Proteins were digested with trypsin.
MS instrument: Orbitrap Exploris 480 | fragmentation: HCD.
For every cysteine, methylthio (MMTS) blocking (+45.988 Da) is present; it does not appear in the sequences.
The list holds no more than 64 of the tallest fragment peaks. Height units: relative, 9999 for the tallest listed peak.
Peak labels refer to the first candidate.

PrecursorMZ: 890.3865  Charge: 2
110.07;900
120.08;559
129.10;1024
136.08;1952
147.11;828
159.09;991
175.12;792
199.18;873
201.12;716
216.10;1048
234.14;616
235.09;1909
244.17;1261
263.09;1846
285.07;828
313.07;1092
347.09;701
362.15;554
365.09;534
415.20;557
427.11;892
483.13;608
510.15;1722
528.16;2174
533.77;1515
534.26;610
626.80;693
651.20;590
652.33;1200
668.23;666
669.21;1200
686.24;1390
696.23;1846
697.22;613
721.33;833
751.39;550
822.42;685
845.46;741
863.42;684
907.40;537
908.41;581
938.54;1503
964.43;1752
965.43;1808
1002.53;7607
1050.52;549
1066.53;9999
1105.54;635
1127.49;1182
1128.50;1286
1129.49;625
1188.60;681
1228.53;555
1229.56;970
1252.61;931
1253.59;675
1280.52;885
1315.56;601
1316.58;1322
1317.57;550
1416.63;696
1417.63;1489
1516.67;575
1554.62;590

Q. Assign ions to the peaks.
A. 147.11 [y(1) +K], 234.14 [y(2) +S], 652.33 [y(6)], 751.39 [y(7) +V], 1066.53 [y(10) +PM[Oxidation]A], 533.77 [y(10)++], 1252.61 [y(11) +W], 626.80 [y(11)++], 313.07 [b(2) +YC], 427.11 [b(3) +N], 528.16 [b(4) +T], 129.10 [y(1)-H2O], 1002.53 [y(10)-CH4SO], 510.15 [b(4)-H2O], 696.23 [b(5)-H2O], 697.22 [b(5)-NH3], 285.07 [a(2)], 347.09 [int CNT-H2O], 365.09 [int CNT], 136.08 [immonium Y], 159.09 [immonium W]

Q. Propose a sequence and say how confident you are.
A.
1. YCNTWPM[Oxidation]AVSM[Oxidation]LASK, 0.99